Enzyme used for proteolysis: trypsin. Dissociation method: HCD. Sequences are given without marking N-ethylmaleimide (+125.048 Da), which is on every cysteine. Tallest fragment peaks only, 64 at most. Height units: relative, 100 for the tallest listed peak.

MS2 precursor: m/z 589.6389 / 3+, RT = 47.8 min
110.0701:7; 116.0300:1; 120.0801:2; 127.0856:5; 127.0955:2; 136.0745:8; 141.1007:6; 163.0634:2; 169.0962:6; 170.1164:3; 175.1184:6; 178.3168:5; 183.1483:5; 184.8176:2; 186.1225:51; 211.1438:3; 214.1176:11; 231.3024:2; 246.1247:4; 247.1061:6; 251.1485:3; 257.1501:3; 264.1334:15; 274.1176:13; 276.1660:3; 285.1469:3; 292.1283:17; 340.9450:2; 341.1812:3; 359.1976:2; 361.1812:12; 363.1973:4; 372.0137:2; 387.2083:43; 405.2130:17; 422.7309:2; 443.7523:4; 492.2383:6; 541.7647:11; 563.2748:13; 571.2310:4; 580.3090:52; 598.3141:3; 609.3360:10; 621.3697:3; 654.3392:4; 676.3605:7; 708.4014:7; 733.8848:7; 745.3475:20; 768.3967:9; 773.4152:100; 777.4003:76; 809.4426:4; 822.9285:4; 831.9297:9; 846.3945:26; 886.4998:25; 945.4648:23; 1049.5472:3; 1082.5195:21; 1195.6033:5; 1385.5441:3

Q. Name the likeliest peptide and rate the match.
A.
1) NVSGTLLHVTPTADGER, firm

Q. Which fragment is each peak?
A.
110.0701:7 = immonium H; 116.0300:1 = n/a; 120.0801:2 = n/a; 127.0856:5 = n/a; 127.0955:2 = n/a; 136.0745:8 = n/a; 141.1007:6 = n/a; 163.0634:2 = n/a; 169.0962:6 = n/a; 170.1164:3 = n/a; 175.1184:6 = y1+; 178.3168:5 = n/a; 183.1483:5 = n/a; 184.8176:2 = n/a; 186.1225:51 = a2+; 211.1438:3 = n/a; 214.1176:11 = b2+; 231.3024:2 = n/a; 246.1247:4 = n/a; 247.1061:6 = n/a; 251.1485:3 = n/a; 257.1501:3 = n/a; 264.1334:15 = n/a; 274.1176:13 = n/a; 276.1660:3 = n/a; 285.1469:3 = n/a; 292.1283:17 = n/a; 340.9450:2 = n/a; 341.1812:3 = n/a; 359.1976:2 = n/a; 361.1812:12 = y3+; 363.1973:4 = n/a; 372.0137:2 = n/a; 387.2083:43 = n/a; 405.2130:17 = n/a; 422.7309:2 = n/a; 443.7523:4 = n/a; 492.2383:6 = n/a; 541.7647:11 = y10++; 563.2748:13 = n/a; 571.2310:4 = n/a; 580.3090:52 = n/a; 598.3141:3 = y11++; 609.3360:10 = n/a; 621.3697:3 = n/a; 654.3392:4 = n/a; 676.3605:7 = n/a; 708.4014:7 = n/a; 733.8848:7 = y14++; 745.3475:20 = y7+; 768.3967:9 = y15-H2O++; 773.4152:100 = n/a; 777.4003:76 = y15++; 809.4426:4 = n/a; 822.9285:4 = n/a; 831.9297:9 = n/a; 846.3945:26 = y8+; 886.4998:25 = n/a; 945.4648:23 = y9+; 1049.5472:3 = n/a; 1082.5195:21 = y10+; 1195.6033:5 = y11+; 1385.5441:3 = n/a

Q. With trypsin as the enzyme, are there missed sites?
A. None present.

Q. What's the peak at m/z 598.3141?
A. The identity of the m/z 598.3141 peak is y11++: the last 11 residues (LHVTPTADGER), charge 2+.

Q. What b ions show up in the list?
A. b2.

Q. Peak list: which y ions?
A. y1, y3, y7, y8, y9, y10, y11, y14 and y15.